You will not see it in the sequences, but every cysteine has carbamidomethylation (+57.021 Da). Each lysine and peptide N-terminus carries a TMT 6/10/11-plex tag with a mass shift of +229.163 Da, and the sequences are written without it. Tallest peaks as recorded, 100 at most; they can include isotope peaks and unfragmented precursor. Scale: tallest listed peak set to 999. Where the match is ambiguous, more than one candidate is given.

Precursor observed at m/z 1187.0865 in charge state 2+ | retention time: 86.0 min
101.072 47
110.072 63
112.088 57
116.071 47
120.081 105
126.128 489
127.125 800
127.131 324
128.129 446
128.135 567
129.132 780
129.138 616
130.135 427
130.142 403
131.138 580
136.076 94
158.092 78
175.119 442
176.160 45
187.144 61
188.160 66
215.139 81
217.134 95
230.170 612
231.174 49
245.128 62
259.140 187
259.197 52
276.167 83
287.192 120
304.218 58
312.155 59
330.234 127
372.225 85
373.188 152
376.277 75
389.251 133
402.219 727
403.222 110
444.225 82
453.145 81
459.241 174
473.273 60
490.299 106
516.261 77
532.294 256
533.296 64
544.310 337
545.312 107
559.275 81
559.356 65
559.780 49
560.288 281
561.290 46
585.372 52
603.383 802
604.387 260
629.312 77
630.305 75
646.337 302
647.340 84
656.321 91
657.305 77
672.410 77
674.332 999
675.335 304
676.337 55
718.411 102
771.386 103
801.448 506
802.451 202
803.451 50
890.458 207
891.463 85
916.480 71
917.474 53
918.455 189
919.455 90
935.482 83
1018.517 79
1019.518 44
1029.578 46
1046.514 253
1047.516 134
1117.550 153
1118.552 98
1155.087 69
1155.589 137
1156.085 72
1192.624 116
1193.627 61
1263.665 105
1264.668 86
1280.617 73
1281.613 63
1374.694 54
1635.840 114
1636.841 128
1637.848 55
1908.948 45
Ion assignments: b5 at 674.332; y5 at 603.383; reporter ion at 127.125; reporter ion at 129.132; b2 at 402.219; reporter ion at 129.138; cleaved tag at 230.170; reporter ion at 131.138; reporter ion at 128.135; y7-CH4SO at 801.448; reporter ion at 126.128; reporter ion at 128.129; y1 at 175.119; reporter ion at 130.135; reporter ion at 130.142; reporter ion at 127.131; b5 isotope at 675.335; a5 at 646.337; b4 at 560.288; y5 isotope at 604.387; a4 at 532.294; b8 at 1046.514; a7 at 890.458; y7-CH4SO isotope at 802.451; b7 at 918.455; y2-NH3 at 259.140; b3 at 459.241; b9 at 1117.550; int. PFQ at 373.188; precursor-CH4SO 2+ isotope at 1155.589; b8 isotope at 1047.516; y3 at 389.251; y14-CH4SO isotope at 1636.841; b1 at 287.192; y10-CH4SO at 1192.624; y14-CH4SO at 1635.840; b2 isotope at 403.222; y4 at 490.299; imm(F) at 120.081; y11-CH4SO at 1263.665; b6 at 771.386; y6 at 718.411; b9 isotope at 1118.552; int. PF-CO at 217.134; imm(Y) at 136.076; b5-H2O at 656.321; b7 isotope at 919.455; y11-CH4SO isotope at 1264.668; a7 isotope at 891.463; y3-NH3 at 372.225; a5 isotope at 647.340; y2 at 276.167; int. PFQA at 444.225; int. LT at 215.139; a8 at 1018.517; y1-NH3 at 158.092; b5-NH3 at 657.305; b10 at 1280.617; precursor-CH4SO 2+ 2nd isotope at 1156.085; y8-CH4SO at 916.480; precursor-CH4SO 2+ at 1155.087; a4 isotope at 533.296; b10 isotope at 1281.613; int. PF at 245.128; y10-CH4SO isotope at 1193.627; int. LT-CO at 187.144; y4-NH3 at 473.273; imm(R-NH3) at 112.088; b5 2nd isotope at 676.337; y14-CH4SO 2nd isotope at 1637.848; a1 at 259.197; y5-H2O at 585.372; y7-CH4SO 2nd isotope at 803.451; cleaved tag isotope at 231.174; imm(Q) at 101.072; b4 isotope at 561.290; a8 isotope at 1019.518
Best match: GDGTNPFQAYLDM[Oxidation]DLTLTR (prob. 0.99)
Modifications: oxidation on M13 | Molecular formula: C100[13C]4H162N25[15N]O35S | Calculated monoisotopic mass: 2372.1521 Da | Precursor error: +2.7 ppm | Bond coverage: 16 of 18 | Protein match: Reticulon-2 (Rtn2, O70622) | Protein positions: 334-352 | Taxon: Mus musculus | Measured neutral mass: 2372.158 Da

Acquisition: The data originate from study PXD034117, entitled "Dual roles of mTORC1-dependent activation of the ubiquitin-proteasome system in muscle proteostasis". The sample was sourced from Mus musculus. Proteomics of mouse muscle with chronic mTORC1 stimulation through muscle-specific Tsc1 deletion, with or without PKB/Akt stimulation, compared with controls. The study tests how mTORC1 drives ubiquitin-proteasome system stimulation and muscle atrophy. Conditions of this sample: material: skeletal muscle. The digest was prepared with trypsin. Measured on Q Exactive HF.